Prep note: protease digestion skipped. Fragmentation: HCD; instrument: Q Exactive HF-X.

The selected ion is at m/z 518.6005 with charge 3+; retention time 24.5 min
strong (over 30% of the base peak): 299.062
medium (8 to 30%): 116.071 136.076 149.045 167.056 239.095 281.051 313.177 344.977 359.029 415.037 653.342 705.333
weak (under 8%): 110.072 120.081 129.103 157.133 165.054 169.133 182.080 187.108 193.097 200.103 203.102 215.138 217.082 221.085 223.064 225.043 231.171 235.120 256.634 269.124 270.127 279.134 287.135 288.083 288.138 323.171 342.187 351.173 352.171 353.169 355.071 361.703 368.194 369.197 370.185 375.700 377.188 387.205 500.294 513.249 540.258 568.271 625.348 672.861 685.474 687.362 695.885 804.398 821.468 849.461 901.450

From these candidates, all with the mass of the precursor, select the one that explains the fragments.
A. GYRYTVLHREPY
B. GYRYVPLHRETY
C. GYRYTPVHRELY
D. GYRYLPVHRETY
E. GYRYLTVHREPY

D, i.e. GYRYLPVHRETY.

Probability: 99%
Peak assignments: {"immonium H": 110.07, "immonium Y": 136.08, "y1": 182.08, "a2": 193.10, "y5(2+)": 353.17, "b6(2+)": 375.70, "b3": 377.19, "b4": 540.26, "y4": 568.27, "a5": 625.35, "b5": 653.34, "y5": 705.33, "y6": 804.40, "a7": 821.47, "b7": 849.46, "y7": 901.45}